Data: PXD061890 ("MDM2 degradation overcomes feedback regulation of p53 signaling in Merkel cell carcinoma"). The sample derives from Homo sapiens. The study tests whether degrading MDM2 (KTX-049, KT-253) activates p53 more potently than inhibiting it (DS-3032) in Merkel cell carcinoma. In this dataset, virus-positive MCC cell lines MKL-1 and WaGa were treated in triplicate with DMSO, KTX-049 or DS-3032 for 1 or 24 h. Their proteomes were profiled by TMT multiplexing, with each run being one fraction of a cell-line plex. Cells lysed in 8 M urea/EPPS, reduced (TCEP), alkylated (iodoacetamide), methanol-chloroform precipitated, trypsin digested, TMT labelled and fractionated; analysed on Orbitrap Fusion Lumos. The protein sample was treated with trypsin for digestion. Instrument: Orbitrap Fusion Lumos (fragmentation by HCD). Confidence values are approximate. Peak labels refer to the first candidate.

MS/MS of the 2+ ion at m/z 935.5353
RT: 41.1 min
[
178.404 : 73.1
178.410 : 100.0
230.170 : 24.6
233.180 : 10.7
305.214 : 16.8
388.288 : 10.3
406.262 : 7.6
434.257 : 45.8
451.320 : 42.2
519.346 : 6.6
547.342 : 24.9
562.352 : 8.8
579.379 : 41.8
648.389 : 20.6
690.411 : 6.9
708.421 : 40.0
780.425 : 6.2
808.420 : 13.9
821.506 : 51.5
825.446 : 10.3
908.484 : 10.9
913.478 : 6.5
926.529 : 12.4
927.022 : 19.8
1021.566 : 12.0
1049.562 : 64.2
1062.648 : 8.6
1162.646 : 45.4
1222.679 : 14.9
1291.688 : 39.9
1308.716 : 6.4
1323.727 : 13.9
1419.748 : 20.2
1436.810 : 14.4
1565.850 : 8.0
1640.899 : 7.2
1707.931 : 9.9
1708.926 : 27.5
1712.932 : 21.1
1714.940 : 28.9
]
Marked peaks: [(305.214, "intact tag"), (406.262, "a1"), (434.257, "b1"), (451.320, "y1"), (519.346, "a2"), (547.342, "b2"), (562.352, "y2-NH3"), (579.379, "y2"), (648.389, "b3"), (690.411, "y3-H2O"), (708.421, "y3"), (780.425, "a4"), (808.420, "b4"), (821.506, "y4"), (926.529, "precursor-H2O^2"), (927.022, "precursor-NH3^2"), (1021.566, "a6"), (1049.562, "b6"), (1062.648, "y6"), (1162.646, "b7"), (1222.679, "y7"), (1291.688, "b8"), (1323.727, "y8"), (1419.748, "b9"), (1436.810, "y9")]
Interpretation: [TMTpro]-ELTC[Carbamidomethyl]QILEQK[TMTpro] (0.99)
Modifications: a TMTpro tag on the N-terminus, carbamidomethylation on C4 and a TMTpro tag on K10; Molecular formula: C69[13C]14H142N16[15N]4O25S; Matched intensity: 63%; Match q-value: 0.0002; Protein match: Golgin subfamily A member 4 (GOLGA4, Q13439); Residues: 1846-1855; Protein's organism: Homo sapiens; Neutral mass: 1869.056 Da